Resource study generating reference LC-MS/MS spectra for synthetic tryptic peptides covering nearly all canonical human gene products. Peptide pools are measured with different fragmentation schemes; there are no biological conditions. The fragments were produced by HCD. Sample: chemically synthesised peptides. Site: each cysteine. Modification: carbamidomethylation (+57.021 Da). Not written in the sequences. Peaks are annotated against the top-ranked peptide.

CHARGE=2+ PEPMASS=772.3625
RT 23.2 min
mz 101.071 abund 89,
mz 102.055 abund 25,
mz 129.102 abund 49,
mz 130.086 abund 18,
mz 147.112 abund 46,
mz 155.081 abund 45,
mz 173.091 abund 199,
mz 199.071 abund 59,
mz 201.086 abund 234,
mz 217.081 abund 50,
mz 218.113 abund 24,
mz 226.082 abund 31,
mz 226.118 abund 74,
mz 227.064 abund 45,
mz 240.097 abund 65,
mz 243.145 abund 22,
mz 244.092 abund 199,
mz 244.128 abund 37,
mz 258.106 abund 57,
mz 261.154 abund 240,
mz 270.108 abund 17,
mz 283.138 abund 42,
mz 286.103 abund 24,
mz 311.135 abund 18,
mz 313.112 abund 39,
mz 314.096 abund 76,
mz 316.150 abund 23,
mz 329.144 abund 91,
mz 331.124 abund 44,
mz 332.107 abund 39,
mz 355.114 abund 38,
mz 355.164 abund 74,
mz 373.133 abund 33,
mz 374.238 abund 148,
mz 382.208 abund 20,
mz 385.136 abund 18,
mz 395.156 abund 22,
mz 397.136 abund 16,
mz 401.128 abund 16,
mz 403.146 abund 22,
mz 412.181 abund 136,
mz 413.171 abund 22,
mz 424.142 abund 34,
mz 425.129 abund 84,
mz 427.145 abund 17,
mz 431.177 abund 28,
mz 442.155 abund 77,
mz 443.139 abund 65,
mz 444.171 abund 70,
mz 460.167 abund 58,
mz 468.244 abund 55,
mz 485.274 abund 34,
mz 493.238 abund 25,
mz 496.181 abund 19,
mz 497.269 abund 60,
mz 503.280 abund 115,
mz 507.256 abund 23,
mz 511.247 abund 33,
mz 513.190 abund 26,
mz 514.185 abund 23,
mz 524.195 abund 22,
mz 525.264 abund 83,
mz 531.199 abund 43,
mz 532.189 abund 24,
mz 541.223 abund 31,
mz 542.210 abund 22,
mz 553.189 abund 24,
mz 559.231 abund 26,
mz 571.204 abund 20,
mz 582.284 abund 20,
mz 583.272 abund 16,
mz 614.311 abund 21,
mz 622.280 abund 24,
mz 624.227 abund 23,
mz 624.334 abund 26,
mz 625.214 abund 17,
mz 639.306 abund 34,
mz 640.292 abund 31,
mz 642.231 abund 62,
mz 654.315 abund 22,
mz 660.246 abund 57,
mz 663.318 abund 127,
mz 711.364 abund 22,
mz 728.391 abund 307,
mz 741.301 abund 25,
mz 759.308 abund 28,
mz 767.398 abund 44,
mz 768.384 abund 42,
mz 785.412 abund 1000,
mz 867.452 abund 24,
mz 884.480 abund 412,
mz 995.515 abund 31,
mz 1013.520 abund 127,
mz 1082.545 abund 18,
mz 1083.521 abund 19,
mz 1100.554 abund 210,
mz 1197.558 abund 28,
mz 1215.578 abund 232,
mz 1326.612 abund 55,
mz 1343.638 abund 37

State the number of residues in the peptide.
Peptide length = 14 residues.

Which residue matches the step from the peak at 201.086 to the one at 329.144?
The distance between the peaks is 128.058, which fits the residue mass of glutamine (Q), 128.059.

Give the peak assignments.
147.11 -> y1 +K | 261.15 -> y2 +N | 374.24 -> y3 +I | 503.28 -> y4 +E | 728.39 -> y6 +PQ | 785.41 -> y7 +G | 884.48 -> y8 +V | 1013.52 -> y9 +E | 1100.55 -> y10 +S | 1215.58 -> y11 +D | 1343.64 -> y12 +Q | 201.09 -> b2 +AE | 329.14 -> b3 +Q | 444.17 -> b4 +D | 531.20 -> b5 +S | 660.25 -> b6 +E | 759.31 -> b7 +V | 129.10 -> y1-H2O | 130.09 -> y1-NH3 | 243.15 -> y2-H2O | 244.13 -> y2-NH3 | 485.27 -> y4-H2O | 614.31 -> y5-NH3 | 711.36 -> y6-NH3 | 767.40 -> y7-H2O | 768.38 -> y7-NH3 | 867.45 -> y8-NH3 | 995.52 -> y9-H2O | 1082.55 -> y10-H2O | 1083.52 -> y10-NH3 | 1326.61 -> y12-NH3 | 663.32 -> y12-H2O^2 | 311.14 -> b3-H2O | 427.15 -> b4-NH3 | 513.19 -> b5-H2O | 642.23 -> b6-H2O | 741.30 -> b7-H2O | 173.09 -> a2 | 155.08 -> internal GP | 199.07 -> internal SE-H2O | 217.08 -> internal SE | 226.12 -> internal PQ | 240.10 -> internal EQ-H2O | 244.09 -> internal QD | 258.11 -> internal EQ | 283.14 -> internal GPQ | 313.11 -> internal QDS-H2O | 314.10 -> internal DSE-H2O | 316.15 -> internal SEV | 331.12 -> internal QDS | 332.11 -> internal DSE | 373.13 -> internal EQD | 382.21 -> internal VGPQ | 412.18 -> internal GPQE | 431.18 -> internal DSEV | 460.17 -> internal EQDS | 468.24 -> internal PQEI | 582.28 -> internal PQEIN | 101.07 -> Q immonium | 102.06 -> E immonium

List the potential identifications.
{"AEQDSEVGPQEINK": 0.99}